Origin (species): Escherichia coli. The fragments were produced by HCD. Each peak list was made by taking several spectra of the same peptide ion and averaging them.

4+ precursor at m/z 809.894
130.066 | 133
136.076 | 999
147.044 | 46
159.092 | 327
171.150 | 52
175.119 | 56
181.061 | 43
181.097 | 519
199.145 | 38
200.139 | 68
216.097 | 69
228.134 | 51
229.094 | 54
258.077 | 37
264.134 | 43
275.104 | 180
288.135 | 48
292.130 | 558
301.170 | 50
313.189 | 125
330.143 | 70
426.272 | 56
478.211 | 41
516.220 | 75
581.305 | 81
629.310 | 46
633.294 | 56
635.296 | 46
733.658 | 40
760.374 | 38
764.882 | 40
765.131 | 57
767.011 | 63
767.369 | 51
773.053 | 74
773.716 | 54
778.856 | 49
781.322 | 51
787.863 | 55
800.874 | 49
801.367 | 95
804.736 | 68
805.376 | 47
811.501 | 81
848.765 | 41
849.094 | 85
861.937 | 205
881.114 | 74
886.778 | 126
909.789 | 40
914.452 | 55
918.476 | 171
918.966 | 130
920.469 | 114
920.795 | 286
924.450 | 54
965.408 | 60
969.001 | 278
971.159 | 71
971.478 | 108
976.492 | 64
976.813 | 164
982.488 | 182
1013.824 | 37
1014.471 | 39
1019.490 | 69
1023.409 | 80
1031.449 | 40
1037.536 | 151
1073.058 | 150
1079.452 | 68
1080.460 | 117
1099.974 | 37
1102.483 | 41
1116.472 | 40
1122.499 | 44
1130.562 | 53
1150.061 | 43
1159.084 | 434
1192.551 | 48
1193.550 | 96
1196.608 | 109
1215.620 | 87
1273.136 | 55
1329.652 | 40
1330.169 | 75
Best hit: YQWTNNIGDAHTIGTRPDNGMLSLGVSYR
Confidence: firm
PTMs: none | Chemical formula: C140H214N42O45S | Matched intensity: 61% | Species: Escherichia coli | Residues whose order the peaks leave open: Y1-Q2, G14-D18, N19-L24, G25-Y28
Fragment annotation: immonium Y = 136.076, b2 = 292.130, y22++ = 1159.084, immonium W = 159.092, y26+++ 13C = 920.795, y18++ = 969.001, y16++ = 861.937, y27+++ = 982.488, b2-NH3 = 275.104, y17++ = 918.476, y19++ = 1037.536, y20++ = 1073.058, y17++ 13C = 918.966, y25+++ = 886.778, y26+++ = 920.469, y11 = 1196.608, y23++ = 1215.620, y24+++ 13C = 849.094, y5 = 581.305, internal WTNN = 516.220, y25++ 13C = 1330.169, y22+++ = 773.053, internal TNN = 330.143, internal TN = 216.097, internal NI-CO = 200.139, y1 = 175.119, internal NN = 229.094, y21++ = 1130.562, internal NI = 228.134, internal WT = 288.135, a2 = 264.134, y22-H2O++ = 1150.061, b3 = 478.211, y24+++ = 848.765, y25++ = 1329.652